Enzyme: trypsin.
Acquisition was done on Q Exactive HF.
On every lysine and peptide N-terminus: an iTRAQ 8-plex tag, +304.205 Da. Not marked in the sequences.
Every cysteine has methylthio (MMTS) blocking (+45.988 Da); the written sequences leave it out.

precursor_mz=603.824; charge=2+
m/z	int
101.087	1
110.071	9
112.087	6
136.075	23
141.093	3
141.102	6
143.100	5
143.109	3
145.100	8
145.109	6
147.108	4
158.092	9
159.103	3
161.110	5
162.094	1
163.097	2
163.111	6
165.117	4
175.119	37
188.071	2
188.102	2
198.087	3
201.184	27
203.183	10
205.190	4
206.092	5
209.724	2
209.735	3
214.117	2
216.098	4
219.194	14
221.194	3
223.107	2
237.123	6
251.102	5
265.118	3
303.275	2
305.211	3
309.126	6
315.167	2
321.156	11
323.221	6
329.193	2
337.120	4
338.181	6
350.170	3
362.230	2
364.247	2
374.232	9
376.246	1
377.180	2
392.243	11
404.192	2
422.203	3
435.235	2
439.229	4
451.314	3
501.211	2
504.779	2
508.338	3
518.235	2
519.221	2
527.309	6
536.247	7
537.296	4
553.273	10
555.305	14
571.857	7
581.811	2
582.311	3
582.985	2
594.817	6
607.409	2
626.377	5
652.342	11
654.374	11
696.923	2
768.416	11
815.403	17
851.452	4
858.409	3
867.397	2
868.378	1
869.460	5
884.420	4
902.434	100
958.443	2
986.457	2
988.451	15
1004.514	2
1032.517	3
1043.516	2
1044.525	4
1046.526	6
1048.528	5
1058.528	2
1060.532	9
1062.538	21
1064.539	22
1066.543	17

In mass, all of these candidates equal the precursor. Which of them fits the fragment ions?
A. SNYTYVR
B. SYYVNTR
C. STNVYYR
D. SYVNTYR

The peptide is SYVNTYR (D). A count of matched b and y ions gives 4 for A, 6 for B, 6 for C and 12 for D.

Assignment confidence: 99%
Identified fragments: imm. R-NH3 (112.087), imm. Y (136.075), y1-NH3 (158.092), y1 (175.119), cleaved tag (305.211), VNT internal (315.167), y2-NH3 (321.156), y2 (338.181), a1 (364.247), YVN internal (377.180), b1 (392.243), y3-NH3 (422.203), y3 (439.229), a2 (527.309), y4-NH3 (536.247), b2-H2O (537.296), y4 (553.273), b2 (555.305), precursor-H2O++ (594.817), a3 (626.377), y5 (652.342), b3 (654.374), b4 (768.416), y6 (815.403), b5-H2O (851.452), b5 (869.460), b6 (1032.517)